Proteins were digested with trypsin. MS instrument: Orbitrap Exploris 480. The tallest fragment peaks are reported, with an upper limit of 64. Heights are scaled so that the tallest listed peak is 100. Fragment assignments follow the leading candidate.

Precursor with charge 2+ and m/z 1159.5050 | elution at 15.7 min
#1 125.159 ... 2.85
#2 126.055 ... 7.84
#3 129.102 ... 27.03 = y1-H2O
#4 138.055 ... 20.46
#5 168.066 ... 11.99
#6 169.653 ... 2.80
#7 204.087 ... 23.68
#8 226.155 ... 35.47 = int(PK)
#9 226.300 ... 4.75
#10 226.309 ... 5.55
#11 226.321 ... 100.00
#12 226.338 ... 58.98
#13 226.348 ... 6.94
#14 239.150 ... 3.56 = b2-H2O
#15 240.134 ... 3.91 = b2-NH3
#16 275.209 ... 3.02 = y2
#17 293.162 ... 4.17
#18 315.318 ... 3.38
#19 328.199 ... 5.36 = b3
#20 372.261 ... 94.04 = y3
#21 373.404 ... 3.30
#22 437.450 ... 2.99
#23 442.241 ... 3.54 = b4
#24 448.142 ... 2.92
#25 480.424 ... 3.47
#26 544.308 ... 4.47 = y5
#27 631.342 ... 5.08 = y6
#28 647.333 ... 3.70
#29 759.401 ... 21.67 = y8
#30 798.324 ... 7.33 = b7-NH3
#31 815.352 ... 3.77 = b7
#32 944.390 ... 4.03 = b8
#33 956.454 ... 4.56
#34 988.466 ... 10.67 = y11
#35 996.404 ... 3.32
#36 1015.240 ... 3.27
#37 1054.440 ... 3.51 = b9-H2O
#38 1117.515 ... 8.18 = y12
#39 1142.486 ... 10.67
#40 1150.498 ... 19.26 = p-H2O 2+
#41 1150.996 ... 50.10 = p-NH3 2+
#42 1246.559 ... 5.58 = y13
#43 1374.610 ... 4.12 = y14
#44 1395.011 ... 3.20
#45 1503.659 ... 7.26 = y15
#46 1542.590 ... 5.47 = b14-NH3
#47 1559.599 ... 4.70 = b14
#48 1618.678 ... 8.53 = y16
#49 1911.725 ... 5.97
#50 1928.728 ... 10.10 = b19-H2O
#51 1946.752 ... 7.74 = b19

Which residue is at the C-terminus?
K, lysine.

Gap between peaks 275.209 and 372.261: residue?
Difference 97.052, in line with proline (P) (residue mass 97.053).

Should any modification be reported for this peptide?
None.

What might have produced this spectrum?
QKANEEDEQEEGGDGASGDPKK
Certainty: confident